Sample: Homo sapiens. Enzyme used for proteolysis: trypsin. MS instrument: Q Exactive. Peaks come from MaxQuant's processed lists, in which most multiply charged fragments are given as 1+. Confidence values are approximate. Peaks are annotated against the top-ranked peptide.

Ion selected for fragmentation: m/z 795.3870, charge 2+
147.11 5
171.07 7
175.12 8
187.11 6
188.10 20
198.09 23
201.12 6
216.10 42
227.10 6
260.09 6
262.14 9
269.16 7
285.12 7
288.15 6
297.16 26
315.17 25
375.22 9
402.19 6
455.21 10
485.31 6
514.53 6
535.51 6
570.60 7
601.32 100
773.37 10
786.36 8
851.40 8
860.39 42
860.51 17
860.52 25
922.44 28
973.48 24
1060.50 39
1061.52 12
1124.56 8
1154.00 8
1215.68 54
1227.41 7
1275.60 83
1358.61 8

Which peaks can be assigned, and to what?
147.11 y1
262.14 y2
375.22 y3
601.32 y5
773.37 y7
860.39 y8
973.48 y9
1060.50 y10
1275.60 y12
216.10 b2
315.17 b3
402.19 b4
198.09 b2-H2O
297.16 b3-H2O
188.10 a2
187.11 internal-VS
201.12 internal-TV
227.10 internal-PE
260.09 internal-SGD
288.15 internal-TVS
455.21 internal-DPEI

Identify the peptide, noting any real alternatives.
- NTVSQSISGDPEIDK (confident)